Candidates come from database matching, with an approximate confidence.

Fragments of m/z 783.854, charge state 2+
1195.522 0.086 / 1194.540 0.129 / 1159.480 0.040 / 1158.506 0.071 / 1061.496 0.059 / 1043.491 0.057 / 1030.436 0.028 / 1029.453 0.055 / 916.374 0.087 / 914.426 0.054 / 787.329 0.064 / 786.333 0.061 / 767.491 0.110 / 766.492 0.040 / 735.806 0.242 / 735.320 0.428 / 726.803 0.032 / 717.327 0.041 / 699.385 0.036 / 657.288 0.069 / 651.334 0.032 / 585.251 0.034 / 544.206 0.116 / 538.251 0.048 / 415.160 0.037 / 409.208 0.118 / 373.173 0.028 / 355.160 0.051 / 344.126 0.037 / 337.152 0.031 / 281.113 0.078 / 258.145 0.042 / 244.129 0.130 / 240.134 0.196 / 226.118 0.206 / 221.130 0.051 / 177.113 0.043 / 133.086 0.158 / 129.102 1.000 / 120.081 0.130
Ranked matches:
  [Acetyl]-SDKPDMAEIEKFD (prob. 95%)
  [Acetyl]-SKDPDMAEIEKFD (prob. 5%)
Two adjacent residues could be the other way round.
Mods: acetylation on the N-terminus
Molecular formula: C67H103N15O26S
Calculated mass: 1565.6919 Da
Cleavages seen: 8 of 12
Protein match: Thymosin beta-4 (TMSB4X, P62328)
Residues: 2-14
Taxon: Homo sapiens
Precursor neutral mass: 1565.693 Da
Annotation (best match):
- y2, 281.113
- y3, 409.208
- y4, 538.251
- y5, 651.334
- y10, 1194.540
- b3, 373.173
- b5, 585.251
- b7, 787.329
- b8, 916.374
- b9, 1029.453
- b10, 1158.506
- b12 2+, 717.327
- b3-H2O, 355.160
- PDM internal, 344.126
- PDMAE internal, 544.206
- PDMAEI internal, 657.288
- imm(F), 120.081

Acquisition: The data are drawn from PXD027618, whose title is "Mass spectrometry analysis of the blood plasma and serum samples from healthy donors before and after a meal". The biological material was derived from Homo sapiens. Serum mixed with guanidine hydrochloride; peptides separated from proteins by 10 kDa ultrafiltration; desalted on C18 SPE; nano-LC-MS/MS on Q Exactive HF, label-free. Sample details: material: blood serum; clinical group: healthy; extract: endogenous peptides (below 10 kDa ultrafiltrate, C18 desalted). The peptides were analyzed without enzymatic digestion. The peptides were measured on Q Exactive HF.